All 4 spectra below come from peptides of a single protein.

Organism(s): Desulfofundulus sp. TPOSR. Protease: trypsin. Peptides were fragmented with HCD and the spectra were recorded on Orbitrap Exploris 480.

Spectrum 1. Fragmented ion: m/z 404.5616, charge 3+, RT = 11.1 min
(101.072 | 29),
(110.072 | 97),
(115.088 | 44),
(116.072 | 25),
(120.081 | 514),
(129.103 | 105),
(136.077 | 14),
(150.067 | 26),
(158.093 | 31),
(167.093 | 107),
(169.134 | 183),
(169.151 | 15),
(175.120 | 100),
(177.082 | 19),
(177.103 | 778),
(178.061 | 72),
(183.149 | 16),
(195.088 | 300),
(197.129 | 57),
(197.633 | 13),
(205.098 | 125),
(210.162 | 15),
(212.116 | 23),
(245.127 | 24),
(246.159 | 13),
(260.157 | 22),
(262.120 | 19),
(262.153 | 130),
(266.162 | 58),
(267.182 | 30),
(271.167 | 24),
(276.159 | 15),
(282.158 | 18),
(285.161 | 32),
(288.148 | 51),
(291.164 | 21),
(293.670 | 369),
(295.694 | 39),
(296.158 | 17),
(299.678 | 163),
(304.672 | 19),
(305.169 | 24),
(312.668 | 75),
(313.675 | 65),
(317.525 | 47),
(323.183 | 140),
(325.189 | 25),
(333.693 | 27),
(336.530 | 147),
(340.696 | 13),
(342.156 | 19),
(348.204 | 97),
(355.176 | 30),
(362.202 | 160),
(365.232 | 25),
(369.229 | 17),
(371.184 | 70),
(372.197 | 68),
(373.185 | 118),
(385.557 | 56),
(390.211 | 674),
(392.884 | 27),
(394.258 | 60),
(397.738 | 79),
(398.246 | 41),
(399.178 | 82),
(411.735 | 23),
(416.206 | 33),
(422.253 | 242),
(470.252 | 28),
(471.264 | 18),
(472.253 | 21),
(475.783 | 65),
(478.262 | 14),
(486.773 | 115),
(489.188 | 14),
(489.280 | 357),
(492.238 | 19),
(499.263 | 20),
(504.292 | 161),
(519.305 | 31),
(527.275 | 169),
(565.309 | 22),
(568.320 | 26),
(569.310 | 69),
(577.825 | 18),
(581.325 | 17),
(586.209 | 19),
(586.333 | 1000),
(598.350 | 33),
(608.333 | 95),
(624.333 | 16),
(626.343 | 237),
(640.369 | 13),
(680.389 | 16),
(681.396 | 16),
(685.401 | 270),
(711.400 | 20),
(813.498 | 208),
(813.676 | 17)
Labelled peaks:
mz,ion
175.120,y1 +R
262.153,y2 +S
390.211,y3 +Q
489.280,y4 +V
586.333,y5 +P
293.670,y5++
685.401,y6 +V
813.498,y7 +K
475.783,y8++ +H
317.525,y8+++
504.292,y9++ +G
336.530,y9+++
577.825,y10++ +F
385.557,y10+++
205.098,b2 +GF
262.120,b3 +G
399.178,b4 +H
527.275,b5 +K
626.343,b6 +V
313.675,b6++
362.202,b7++ +P
411.735,b8++ +V
158.093,y1-NH3
245.127,y2-NH3
372.197,y3-H2O
373.185,y3-NH3
472.253,y4-NH3
568.320,y5-H2O
569.310,y5-NH3
398.246,y7-H2O++
608.333,b6-H2O
304.672,b6-H2O++
177.103,a2
371.184,a4
598.350,a6
167.093,int(GH-CO)
169.134,int(VP-CO)
195.088,int(GH)
197.129,int(VP)
266.162,int(HK)
323.183,int(GHK)
325.189,int(PVQ)
342.156,int(FGH)
365.232,int(HKV)
422.253,int(GHKV)
470.252,int(FGHK)
101.072,immonium Q
110.072,immonium H
120.081,immonium F
Top candidate: GFGHKVPVQSR
Conf.: 99%

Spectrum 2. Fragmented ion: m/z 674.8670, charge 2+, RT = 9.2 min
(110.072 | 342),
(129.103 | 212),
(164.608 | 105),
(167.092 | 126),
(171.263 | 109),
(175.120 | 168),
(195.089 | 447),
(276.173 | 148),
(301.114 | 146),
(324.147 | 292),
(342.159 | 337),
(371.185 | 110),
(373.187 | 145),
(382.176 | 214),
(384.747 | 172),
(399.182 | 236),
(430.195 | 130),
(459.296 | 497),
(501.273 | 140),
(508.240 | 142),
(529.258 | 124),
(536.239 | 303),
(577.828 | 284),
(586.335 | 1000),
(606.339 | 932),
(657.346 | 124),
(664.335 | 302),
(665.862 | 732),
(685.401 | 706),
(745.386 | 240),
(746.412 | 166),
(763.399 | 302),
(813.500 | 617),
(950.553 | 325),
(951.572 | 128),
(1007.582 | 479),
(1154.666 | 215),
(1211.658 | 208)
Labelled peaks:
mz,ion
175.120,y1 +R
586.335,y5
685.401,y6 +V
813.500,y7 +K
950.553,y8 +H
1007.582,y9 +G
577.828,y10++ +F
606.339,y11++ +G
195.089,b2 +HG
342.159,b3 +F
399.182,b4 +G
536.239,b5 +H
664.335,b6 +K
763.399,b7 +V
373.187,y3-NH3
324.147,b3-H2O
745.386,b7-H2O
167.092,a2
371.185,a4
665.862,p-H2O++
110.072,immonium H
Top candidate: HGFGHKVPVQSR
Conf.: 99%

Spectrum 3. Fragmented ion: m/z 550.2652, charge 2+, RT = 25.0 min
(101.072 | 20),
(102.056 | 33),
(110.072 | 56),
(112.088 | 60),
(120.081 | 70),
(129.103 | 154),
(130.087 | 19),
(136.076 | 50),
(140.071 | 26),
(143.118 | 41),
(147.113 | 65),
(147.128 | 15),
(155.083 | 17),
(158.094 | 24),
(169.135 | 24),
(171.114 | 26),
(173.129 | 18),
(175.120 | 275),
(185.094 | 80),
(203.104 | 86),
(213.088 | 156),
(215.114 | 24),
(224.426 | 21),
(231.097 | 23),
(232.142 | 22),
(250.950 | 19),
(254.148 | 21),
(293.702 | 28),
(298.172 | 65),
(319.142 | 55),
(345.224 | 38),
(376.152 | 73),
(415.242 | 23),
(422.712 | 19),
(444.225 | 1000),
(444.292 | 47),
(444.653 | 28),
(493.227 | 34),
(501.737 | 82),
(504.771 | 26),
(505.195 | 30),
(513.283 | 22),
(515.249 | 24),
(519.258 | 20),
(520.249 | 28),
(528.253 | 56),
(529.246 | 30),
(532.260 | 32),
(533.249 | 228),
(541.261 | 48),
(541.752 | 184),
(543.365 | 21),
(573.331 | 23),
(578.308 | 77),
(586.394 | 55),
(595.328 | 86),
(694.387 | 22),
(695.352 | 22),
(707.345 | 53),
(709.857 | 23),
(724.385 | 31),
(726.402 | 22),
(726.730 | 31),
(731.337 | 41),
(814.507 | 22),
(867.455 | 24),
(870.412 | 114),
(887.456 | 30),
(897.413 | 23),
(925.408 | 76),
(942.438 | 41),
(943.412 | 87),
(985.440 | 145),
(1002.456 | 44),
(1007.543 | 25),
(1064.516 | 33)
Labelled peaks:
mz,ion
175.120,y1 +R
595.328,y4 +YTR
298.172,y4++
724.385,y5 +E
444.225,y6++ +Y
1002.456,y7 +D
501.737,y7++
213.088,b2 +PD
376.152,b3 +Y
505.195,b4 +E
925.408,b7 +YTR
158.094,y1-NH3
415.242,y3-NH3
578.308,y4-NH3
707.345,y5-NH3
870.412,y6-NH3
985.440,y7-NH3
493.227,y7-NH3++
185.094,a2
897.413,a7
541.261,p-H2O++
541.752,p-NH3++
102.056,immonium E
112.088,immonium R-NH3
136.076,immonium Y
Top candidate: PDYEYTRR
Conf.: 98%

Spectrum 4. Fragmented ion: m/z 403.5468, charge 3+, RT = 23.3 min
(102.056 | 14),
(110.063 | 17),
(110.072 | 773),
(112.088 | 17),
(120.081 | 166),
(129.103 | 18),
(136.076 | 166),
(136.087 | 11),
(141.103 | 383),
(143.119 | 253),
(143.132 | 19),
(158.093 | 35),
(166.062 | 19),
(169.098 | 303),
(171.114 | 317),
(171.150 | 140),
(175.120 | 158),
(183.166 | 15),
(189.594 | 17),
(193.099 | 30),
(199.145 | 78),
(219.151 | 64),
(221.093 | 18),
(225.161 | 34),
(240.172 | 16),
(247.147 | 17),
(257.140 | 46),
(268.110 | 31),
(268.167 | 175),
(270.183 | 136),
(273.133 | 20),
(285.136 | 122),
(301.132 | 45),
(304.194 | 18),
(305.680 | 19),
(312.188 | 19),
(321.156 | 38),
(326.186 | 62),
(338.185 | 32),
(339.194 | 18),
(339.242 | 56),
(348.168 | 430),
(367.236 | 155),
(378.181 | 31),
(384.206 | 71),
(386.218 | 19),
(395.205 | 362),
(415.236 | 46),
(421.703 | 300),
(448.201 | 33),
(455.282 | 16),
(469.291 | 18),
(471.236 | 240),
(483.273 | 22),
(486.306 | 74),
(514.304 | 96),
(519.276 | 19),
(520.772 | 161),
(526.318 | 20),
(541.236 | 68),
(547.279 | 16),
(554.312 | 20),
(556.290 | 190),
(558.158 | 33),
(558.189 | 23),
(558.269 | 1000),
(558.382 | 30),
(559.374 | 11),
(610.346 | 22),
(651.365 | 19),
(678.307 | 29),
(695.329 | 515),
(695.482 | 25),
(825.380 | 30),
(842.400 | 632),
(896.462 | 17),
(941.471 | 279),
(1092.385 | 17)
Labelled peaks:
mz,ion
175.120,y1 +R
338.185,y2 +Y
395.205,y3 +G
558.269,y4 +Y
695.329,y5 +H
348.168,y5++
842.400,y6 +F
421.703,y6++
941.471,y7 +V
471.236,y7++
520.772,y8++ +V
556.290,y9++ +A
169.098,b2 +PA
268.167,b3 +V
367.236,b4 +V
514.304,b5 +F
651.365,b6 +H
326.186,b6++
158.093,y1-NH3
321.156,y2-NH3
378.181,y3-NH3
189.594,y3-NH3++
678.307,y5-NH3
141.103,a2
240.172,a3
339.242,a4
486.306,a5
143.119,int(AV-CO)
171.114,int(AV)
171.150,int(VV-CO)
193.099,int(YG-CO)
199.145,int(VV)
219.151,int(VF-CO)
221.093,int(YG)
247.147,int(VF)
257.140,int(FH-CO)
270.183,int(AVV)
273.133,int(HY-CO)
285.136,int(FH)
301.132,int(HY)
384.206,int(VFH)
448.201,int(FHY)
483.273,int(VVFH)
110.072,immonium H
112.088,immonium R-NH3
120.081,immonium F
136.076,immonium Y
Top candidate: PAVVFHYGYR
Conf.: 99%

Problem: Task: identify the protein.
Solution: Thiosulfate reductase / polysulfide reductase chain A (SAMN02745219_00144, A0A1M6AHT1, Desulfofundulus thermosubterraneus).

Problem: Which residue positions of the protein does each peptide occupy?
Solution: PAVVFHYGYR (284-293), PDYEYTRR (401-408), HGFGHKVPVQSR (647-658), GFGHKVPVQSR (648-658).

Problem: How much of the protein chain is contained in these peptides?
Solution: The peptides cover 30 of the 694 residues, i.e. 4%.